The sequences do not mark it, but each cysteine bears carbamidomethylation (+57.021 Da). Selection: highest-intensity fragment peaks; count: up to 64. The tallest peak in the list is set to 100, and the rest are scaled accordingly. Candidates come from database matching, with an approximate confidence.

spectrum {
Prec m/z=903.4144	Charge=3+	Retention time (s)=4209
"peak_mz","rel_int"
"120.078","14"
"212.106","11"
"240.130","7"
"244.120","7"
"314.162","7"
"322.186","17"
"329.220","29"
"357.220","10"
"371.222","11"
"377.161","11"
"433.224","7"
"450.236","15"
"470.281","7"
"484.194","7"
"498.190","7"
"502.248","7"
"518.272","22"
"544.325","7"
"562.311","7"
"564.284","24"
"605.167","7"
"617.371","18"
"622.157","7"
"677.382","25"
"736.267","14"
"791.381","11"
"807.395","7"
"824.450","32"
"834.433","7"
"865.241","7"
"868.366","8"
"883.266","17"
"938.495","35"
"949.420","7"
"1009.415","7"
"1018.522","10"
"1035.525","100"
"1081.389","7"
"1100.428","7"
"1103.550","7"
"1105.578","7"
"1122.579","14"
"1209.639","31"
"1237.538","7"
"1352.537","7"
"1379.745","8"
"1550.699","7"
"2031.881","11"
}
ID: VSGILFNDEM[Oxidation]DDFSSPNFINQFR
Confidence in the match: 90%
Molecular formula: C120H174N30O40S | Calculated monoisotopic mass: 2707.2224 Da | Precursor mass error: -0.4 ppm | Intensity explained: 58% | Bonds covered: 10 of 22 | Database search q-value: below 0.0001 | Source protein: Glutathione hydrolase 1 proenzyme (Ggt1, Q60928) | Location: 411-433 | Species: Mus musculus | Residues the ladder does not order: V1-I4, L5-F6, N7-D11, D12-S14, N20-Q21, F22-R23
Peak annotations:
y8: 1035.525
y7: 938.495
y6: 824.450
a4: 329.220
y5: 677.382
y4: 564.284
y8++: 518.272
b6: 617.371
y2: 322.186
imm F: 120.078
y9: 1122.579
internal PN: 212.106
b18: 2031.881
b4: 357.220
y8-NH3: 1018.522
b11: 1237.538
y3-NH3: 433.224

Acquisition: Origin (species): Mus musculus. Recorded for this sample: material: kidney. Proteins were subjected to digestion with trypsin. Acquired on TripleTOF 5600.